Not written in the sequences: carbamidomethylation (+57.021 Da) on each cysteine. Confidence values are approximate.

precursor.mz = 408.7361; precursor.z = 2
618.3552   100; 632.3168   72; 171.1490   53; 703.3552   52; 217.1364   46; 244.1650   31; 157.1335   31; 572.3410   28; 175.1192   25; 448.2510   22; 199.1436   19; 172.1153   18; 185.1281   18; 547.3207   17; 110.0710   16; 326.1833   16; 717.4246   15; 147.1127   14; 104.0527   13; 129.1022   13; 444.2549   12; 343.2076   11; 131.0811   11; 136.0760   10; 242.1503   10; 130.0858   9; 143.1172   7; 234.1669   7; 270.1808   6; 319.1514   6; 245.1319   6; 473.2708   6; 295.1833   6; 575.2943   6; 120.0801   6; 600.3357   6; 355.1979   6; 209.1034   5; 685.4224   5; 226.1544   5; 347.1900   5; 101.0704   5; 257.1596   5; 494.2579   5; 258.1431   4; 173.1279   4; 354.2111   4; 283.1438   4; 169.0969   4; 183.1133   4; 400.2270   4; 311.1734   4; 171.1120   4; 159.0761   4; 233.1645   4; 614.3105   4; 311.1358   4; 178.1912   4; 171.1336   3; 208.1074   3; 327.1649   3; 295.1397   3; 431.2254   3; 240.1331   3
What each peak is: y1 (147.11), y2 (244.17), y4 (473.27), y5 (572.34), y6 (685.42), b2 (245.13), y1-H2O (129.10), y1-NH3 (130.09), y2-H2O (226.15), y3-H2O (354.21), y3-NH3 (355.20), a2 (217.14), internal TQP (327.16), immonium Q (101.07), immonium M (104.05)
Leading candidate: MIVTQPK - confident
Modifications: none
Matched intensity: 23%
Backbone bonds with an ion: 5 of 6
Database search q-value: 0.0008
Measured neutral mass: 815.458 Da
Order not fixed by the main ion series: T4-Q5
Looks chimeric with: VVAVSSVR/2 at m/z 408.75, with y1 (175.12), b2 (199.14), b3 (270.18), y4 (448.25), y5 (547.32), y6 (618.36), y7 (717.42)

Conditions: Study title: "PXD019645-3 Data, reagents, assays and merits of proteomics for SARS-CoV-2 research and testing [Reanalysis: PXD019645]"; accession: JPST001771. Sample details: material: cells. Cleaved with trypsin. The data come from Orbitrap Fusion Lumos.